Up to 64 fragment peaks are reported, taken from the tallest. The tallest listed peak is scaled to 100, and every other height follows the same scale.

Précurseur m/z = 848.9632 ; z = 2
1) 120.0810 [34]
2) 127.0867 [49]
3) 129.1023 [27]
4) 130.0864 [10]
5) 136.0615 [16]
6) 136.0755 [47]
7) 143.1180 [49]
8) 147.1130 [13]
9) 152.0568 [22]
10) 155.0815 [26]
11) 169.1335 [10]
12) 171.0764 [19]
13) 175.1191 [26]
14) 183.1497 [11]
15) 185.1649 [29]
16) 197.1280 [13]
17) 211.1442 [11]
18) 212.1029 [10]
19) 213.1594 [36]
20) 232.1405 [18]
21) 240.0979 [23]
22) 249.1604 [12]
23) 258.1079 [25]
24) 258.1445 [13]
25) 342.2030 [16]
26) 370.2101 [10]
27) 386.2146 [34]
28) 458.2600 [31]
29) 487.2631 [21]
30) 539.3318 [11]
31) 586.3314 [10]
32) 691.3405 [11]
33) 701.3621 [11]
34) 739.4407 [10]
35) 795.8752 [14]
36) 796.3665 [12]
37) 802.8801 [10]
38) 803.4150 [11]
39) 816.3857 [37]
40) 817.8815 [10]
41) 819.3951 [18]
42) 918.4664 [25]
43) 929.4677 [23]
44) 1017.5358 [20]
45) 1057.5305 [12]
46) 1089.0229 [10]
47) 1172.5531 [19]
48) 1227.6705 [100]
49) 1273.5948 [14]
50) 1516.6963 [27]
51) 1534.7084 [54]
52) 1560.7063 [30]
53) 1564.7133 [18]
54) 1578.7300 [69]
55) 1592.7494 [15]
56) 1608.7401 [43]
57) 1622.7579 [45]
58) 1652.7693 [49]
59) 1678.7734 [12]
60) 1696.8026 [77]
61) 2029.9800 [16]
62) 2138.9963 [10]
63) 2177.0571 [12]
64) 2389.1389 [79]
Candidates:
* VLEQPIVVQSVGTDGR, probability 99%
Precursor mass error: -2.2 ppm
Explained intensity: 19%
Backbone bonds with an ion: 9 of 15
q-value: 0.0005
Stretches of unproven order: V1-L2, P5-I6, S10-D14
Explained peaks:
1) 120.0810 [34] <?>
2) 127.0867 [49] <?>
3) 129.1023 [27] <?>
4) 130.0864 [10] <?>
5) 136.0615 [16] <?>
6) 136.0755 [47] <?>
7) 143.1180 [49] <?>
8) 147.1130 [13] <?>
9) 152.0568 [22] <?>
10) 155.0815 [26] <?>
11) 169.1335 [10] <?>
12) 171.0764 [19] <?>
13) 175.1191 [26] <y1>
14) 183.1497 [11] <?>
15) 185.1649 [29] <a2>
16) 197.1280 [13] <?>
17) 211.1442 [11] <?>
18) 212.1029 [10] <?>
19) 213.1594 [36] <b2>
20) 232.1405 [18] <y2>
21) 240.0979 [23] <?>
22) 249.1604 [12] <?>
23) 258.1079 [25] <?>
24) 258.1445 [13] <?>
25) 342.2030 [16] <b3>
26) 370.2101 [10] <?>
27) 386.2146 [34] <?>
28) 458.2600 [31] <?>
29) 487.2631 [21] <?>
30) 539.3318 [11] <?>
31) 586.3314 [10] <?>
32) 691.3405 [11] <y7>
33) 701.3621 [11] <?>
34) 739.4407 [10] <?>
35) 795.8752 [14] <?>
36) 796.3665 [12] <?>
37) 802.8801 [10] <?>
38) 803.4150 [11] <?>
39) 816.3857 [37] <?>
40) 817.8815 [10] <?>
41) 819.3951 [18] <y8>
42) 918.4664 [25] <y9>
43) 929.4677 [23] <?>
44) 1017.5358 [20] <y10>
45) 1057.5305 [12] <?>
46) 1089.0229 [10] <?>
47) 1172.5531 [19] <?>
48) 1227.6705 [100] <y12>
49) 1273.5948 [14] <?>
50) 1516.6963 [27] <?>
51) 1534.7084 [54] <?>
52) 1560.7063 [30] <?>
53) 1564.7133 [18] <?>
54) 1578.7300 [69] <?>
55) 1592.7494 [15] <?>
56) 1608.7401 [43] <?>
57) 1622.7579 [45] <?>
58) 1652.7693 [49] <?>
59) 1678.7734 [12] <?>
60) 1696.8026 [77] <?>
61) 2029.9800 [16] <?>
62) 2138.9963 [10] <?>
63) 2177.0571 [12] <?>
64) 2389.1389 [79] <?>

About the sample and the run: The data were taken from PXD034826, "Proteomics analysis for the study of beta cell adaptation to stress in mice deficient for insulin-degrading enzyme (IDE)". The sample originates from Mus musculus. Digestion: trypsin. Acquisition was done on timsTOF. Processing: isotope clusters collapsed and converted to charge 1; other peaks left as measured.